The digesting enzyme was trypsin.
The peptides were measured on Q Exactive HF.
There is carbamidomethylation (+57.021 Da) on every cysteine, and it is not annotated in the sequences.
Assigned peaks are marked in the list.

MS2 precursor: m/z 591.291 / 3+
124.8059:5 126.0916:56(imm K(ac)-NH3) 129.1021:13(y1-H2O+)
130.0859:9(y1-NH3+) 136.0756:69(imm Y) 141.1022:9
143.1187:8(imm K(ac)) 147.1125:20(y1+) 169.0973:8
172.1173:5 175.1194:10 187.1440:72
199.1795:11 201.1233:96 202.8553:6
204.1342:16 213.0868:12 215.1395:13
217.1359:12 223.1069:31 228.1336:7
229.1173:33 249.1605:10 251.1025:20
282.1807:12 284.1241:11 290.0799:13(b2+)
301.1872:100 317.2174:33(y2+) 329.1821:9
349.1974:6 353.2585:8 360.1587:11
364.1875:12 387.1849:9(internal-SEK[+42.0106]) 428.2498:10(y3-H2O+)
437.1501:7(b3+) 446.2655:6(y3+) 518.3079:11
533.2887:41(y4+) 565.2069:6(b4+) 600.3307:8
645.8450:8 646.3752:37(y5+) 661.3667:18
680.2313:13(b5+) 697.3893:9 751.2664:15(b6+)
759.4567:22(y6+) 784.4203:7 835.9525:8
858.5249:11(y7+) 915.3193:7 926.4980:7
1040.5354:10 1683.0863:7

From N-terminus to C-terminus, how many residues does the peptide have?
A total of 14 residues.

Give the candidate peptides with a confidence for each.
CEFQDAYVLLSEK[+42.0106]K (secure, 99%)

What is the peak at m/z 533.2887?
Ion: y4+. m/z: 533.2887. Corresponds to the last 4 residues (SEKK), charge 1+.

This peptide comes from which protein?
60 kDa heat shock protein, mitochondrial (HSPD1, P10809), residues 237 to 250.

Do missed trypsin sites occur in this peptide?
Missed sites: 0.

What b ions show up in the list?
b2, b3, b4, b5 and b6.